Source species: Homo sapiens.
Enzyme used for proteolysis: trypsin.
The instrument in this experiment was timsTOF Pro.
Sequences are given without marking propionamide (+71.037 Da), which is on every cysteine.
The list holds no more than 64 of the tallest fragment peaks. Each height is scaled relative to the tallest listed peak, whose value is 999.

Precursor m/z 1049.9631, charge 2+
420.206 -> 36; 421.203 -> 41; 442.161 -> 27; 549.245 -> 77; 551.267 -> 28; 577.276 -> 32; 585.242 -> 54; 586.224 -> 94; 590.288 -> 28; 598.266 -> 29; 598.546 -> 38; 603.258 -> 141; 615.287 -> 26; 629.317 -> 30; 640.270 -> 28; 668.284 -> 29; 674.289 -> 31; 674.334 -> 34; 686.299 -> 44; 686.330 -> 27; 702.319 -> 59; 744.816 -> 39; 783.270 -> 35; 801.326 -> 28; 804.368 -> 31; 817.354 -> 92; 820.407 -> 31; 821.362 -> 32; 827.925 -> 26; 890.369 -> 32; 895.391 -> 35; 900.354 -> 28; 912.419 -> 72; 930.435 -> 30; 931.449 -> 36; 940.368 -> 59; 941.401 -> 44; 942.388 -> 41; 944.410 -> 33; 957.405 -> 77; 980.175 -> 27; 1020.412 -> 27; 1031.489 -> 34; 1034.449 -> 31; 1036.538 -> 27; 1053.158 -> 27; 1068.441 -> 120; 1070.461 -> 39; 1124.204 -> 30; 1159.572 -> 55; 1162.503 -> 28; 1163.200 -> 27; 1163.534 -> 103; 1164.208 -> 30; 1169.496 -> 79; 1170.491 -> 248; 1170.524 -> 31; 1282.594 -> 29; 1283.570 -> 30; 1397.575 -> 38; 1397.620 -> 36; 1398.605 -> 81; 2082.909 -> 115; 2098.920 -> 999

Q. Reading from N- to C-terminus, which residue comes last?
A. The residue is arginine (R).

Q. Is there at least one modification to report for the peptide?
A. No reportable modification.

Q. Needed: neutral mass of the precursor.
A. It comes to 2097.912 Da, via (m/z − 1.00728) × 2.

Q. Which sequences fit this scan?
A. SNTNWVDITQDFEEACR
Estimated probability: 0.99

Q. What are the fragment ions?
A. 420.206 is y3; 549.245 is y4; 940.368 is y7; 1068.441 is y8; 1169.496 is y9; 585.242 is y9(2+); 1282.594 is y10; 1397.620 is y11; 603.258 is b5; 702.319 is b6; 817.354 is b7; 930.435 is b8; 1031.489 is b9; 890.369 is y14-17(2+); 586.224 is b5-17; 912.419 is b8-18; 674.334 is a6; 2098.920 is prec

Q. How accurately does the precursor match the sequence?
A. Error +2.6 ppm vs. calculated m/z 1049.9604.

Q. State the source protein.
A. N-alpha-acetyltransferase 35, NatC auxiliary subunit (NAA35, Q5VZE5), residues 25 to 41.

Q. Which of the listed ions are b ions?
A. b5, b6, b7, b8 and b9.

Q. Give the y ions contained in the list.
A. y3, y4, y7, y8, y9, y10 and y11.